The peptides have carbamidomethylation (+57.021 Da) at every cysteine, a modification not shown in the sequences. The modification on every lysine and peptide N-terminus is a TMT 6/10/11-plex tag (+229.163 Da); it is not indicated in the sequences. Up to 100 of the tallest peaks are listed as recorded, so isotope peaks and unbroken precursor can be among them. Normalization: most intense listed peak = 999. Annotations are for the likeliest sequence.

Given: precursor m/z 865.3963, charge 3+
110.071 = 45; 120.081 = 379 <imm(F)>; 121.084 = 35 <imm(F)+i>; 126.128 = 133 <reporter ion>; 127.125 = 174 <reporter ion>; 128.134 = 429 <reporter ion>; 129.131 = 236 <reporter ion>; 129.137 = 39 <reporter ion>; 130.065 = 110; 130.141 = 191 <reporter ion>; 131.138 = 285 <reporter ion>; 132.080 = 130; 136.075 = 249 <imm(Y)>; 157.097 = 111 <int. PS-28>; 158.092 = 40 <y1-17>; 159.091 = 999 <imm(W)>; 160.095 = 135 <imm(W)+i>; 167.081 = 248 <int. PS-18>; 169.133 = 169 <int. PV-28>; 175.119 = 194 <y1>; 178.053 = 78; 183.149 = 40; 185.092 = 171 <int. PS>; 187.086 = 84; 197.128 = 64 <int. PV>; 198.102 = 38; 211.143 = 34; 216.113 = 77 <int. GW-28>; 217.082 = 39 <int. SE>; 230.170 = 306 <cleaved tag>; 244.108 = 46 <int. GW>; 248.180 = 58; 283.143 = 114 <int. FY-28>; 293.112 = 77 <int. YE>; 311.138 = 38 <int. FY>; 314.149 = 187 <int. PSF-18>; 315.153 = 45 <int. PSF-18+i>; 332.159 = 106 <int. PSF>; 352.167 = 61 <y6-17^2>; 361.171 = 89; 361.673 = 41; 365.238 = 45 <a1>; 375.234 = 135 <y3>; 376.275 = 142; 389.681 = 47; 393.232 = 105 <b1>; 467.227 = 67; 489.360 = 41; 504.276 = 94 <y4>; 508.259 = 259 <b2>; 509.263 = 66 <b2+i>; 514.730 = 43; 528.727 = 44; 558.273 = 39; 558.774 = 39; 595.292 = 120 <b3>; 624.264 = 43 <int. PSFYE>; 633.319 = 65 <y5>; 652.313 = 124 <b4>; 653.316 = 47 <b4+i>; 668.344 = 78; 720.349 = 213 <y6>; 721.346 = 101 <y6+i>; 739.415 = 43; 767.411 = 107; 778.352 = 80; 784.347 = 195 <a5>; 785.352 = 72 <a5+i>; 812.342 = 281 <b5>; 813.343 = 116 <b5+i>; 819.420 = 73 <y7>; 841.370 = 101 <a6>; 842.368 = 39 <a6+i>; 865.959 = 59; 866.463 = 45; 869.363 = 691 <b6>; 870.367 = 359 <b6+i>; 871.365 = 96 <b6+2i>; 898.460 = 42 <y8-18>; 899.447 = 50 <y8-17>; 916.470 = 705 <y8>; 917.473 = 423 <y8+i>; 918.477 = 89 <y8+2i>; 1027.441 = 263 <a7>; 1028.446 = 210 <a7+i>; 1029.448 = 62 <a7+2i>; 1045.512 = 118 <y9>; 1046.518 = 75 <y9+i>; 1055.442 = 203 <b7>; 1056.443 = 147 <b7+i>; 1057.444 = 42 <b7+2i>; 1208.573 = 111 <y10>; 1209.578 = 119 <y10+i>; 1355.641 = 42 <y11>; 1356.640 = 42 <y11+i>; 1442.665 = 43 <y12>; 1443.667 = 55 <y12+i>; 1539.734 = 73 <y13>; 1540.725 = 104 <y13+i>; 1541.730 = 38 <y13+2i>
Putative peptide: YDSGCGWPSFYEPVSEESIR - 99%
Mods: only the fixed ones; Calculated monoisotopic mass: 2593.1634 Da; Precursor mass error: +1.4 ppm; Explained intensity: 88%; Bond coverage: 18 of 19; Residues the ladder does not order: S18-I19

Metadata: For digestion, trypsin was used.